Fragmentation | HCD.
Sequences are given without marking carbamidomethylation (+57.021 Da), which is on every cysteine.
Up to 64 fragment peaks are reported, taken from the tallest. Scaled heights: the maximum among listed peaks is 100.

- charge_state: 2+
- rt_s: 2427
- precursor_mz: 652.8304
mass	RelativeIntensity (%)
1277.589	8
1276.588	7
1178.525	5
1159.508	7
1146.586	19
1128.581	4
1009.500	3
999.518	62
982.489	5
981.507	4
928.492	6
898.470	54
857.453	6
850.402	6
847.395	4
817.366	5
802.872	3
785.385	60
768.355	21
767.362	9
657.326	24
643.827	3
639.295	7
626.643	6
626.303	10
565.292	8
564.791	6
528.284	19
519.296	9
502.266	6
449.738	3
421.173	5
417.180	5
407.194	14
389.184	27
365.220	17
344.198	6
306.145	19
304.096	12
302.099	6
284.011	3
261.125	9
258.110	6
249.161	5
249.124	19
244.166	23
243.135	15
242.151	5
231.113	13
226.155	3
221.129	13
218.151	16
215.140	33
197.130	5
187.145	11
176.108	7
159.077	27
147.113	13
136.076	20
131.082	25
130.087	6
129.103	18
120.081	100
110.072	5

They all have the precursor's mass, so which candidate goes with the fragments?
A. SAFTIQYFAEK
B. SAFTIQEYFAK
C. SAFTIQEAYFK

B
Matches (b and y ions) = 10 for A, 13 for B and 11 for C.

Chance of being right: 99%
Fragment matches: 120.081 (F immonium) | 129.103 (y1-H2O) | 130.087 (y1-NH3) | 131.082 (a2) | 136.076 (Y immonium) | 147.113 (y1) | 159.077 (b2) | 187.145 (TI-CO internal) | 197.130 (TI-H2O internal) | 215.140 (TI internal) | 218.151 (y2) | 221.129 (FT-CO internal) | 231.113 (FT-H2O internal) | 242.151 (IQ internal) | 249.124 (FT internal) | 258.110 (QE internal) | 306.145 (b3) | 365.220 (y3) | 389.184 (b4-H2O) | 407.194 (b4) | 421.173 (QEY internal) | 449.738 (y7^2) | 502.266 (b5-H2O) | 528.284 (y4) | 564.791 (y9-H2O^2) | 565.292 (y9-H2O^2 M+1) | 643.827 (precursor-H2O^2) | 657.326 (y5) | 768.355 (y6-NH3) | 785.385 (y6) | 898.470 (y7) | 981.507 (y8-H2O) | 982.489 (y8-NH3) | 999.518 (y8) | 1128.581 (y9-H2O) | 1146.586 (y9)